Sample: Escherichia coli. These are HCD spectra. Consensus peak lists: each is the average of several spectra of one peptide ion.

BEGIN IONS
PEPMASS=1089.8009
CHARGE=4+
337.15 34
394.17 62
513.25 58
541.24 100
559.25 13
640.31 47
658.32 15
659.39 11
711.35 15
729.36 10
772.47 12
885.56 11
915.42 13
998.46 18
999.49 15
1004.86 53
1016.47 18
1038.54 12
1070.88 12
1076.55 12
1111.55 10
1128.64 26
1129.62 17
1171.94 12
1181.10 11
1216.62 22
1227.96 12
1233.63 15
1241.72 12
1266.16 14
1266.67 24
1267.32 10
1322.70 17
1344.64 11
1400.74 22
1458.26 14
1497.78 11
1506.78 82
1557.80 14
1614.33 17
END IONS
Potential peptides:
  EPQGFVADATINTPN(+0.98)GVLVASGKHEDMYTAINELINKLER	0.90
Organism: Escherichia coli
Annotation:
mz,ion
337.15,b3-H2O
394.17,b4-H2O
541.24,b5-H2O
559.25,b5
640.31,b6-H2O
658.32,b6
659.39,y5
711.35,b7-H2O
729.36,b7
772.47,y6
885.56,y7
915.42,b9
998.46,b10-H2O
1004.86,y27^3+
1016.47,b10
1038.54,y28^3+
1076.55,y29^3+
1111.55,b11-H2O
1128.64,y9
1181.10,y20^2+
1216.62,y21^2+
1233.63,y34^3+
1241.72,y10
1266.16,y22^2+
1266.67,y35^3+
1322.70,y23^2+
1344.64,b13
1400.74,y25^2+
1458.26,y26^2+
1497.78,y27-H2O^2+
1506.78,y27^2+
1614.33,y29^2+